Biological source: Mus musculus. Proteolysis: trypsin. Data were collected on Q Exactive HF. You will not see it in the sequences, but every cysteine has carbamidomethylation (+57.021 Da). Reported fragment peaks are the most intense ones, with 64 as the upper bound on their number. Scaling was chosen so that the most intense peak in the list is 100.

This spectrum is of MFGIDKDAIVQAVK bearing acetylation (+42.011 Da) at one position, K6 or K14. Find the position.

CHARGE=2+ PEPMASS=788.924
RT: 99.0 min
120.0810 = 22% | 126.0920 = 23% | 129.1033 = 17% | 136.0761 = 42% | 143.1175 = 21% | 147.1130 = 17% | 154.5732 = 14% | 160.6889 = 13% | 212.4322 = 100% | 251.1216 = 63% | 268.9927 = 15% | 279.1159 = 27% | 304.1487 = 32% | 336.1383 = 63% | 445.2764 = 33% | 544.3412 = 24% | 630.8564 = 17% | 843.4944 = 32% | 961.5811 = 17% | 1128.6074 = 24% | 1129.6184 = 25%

The modification resides on K6; written in full, MFGIDK[Acetyl]DAIVQAVK. Localization to K6 is in line with y(4) at 445.2764, y(5) at 544.3412 and y(8) at 843.4944; localization to K14 is not.

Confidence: 0.99
Annotation: 251.12 = a(2); 336.14 = b(3); 445.28 = y(4); 843.49 = y(8); 279.12 = b(2); 544.34 = y(5); 126.09 = Imm-K(ac)-NH3; 120.08 = Imm-F; 143.12 = Imm-K(ac); 147.11 = y(1); 129.10 = y(1)-H2O